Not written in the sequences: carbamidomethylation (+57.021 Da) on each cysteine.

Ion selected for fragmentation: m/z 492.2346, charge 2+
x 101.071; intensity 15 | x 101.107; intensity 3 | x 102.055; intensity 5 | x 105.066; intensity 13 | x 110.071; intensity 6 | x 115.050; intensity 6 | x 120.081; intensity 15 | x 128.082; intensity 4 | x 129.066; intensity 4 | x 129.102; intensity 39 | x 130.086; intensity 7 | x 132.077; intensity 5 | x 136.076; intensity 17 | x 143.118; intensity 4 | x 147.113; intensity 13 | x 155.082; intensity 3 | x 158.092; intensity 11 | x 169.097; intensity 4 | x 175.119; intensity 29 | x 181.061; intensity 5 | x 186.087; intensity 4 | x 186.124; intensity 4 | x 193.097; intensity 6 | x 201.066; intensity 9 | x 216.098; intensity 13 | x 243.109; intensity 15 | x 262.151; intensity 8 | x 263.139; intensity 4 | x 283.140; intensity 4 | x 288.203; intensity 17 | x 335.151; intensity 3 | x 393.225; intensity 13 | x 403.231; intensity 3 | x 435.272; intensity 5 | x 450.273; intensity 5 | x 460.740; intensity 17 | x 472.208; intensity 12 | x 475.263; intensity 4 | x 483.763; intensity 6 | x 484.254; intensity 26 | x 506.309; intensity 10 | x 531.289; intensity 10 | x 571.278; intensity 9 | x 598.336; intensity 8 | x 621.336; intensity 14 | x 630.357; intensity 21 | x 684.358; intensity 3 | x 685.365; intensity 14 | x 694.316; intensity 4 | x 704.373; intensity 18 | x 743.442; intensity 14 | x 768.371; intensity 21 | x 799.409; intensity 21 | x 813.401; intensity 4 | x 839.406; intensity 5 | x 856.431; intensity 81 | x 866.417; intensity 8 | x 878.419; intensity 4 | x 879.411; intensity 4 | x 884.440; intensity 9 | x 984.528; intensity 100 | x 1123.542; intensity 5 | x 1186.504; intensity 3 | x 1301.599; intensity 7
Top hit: SQM[+15.9949]DIAFR (tentative); else SQM[+15.9949]DLAFR (tentative)
The I/L forms fit the peaks equally well.
Precursor neutral mass: 982.455 Da
Peak labels under the best match: y1 +R (175.119) | y3 +AF (393.225) | y4 +I (506.309) | y5 +D (621.336) | y6 +M[+15.9949] (768.371) | b2 +SQ (216.098) | y1-NH3 (158.092) | y6-CH4SO (704.373) | y7-H2O (878.419) | y7-NH3 (879.411) | Imm-Q (101.071) | Imm-F (120.081)

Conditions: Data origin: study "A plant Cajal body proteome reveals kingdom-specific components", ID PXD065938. Sample from Nicotiana benthamiana. The sample: material: leaf nuclear fractions and isolated Cajal bodies; extract: fluorescence-activated sorted nuclei and particles, crosslink reversed; method: label-free, Orbitrap Exploris 480, top20 HCD; pooled peak list. The digesting enzyme was trypsin. Multiply charged fragments may be listed at their singly charged m/z, since the data were charge-deconvoluted.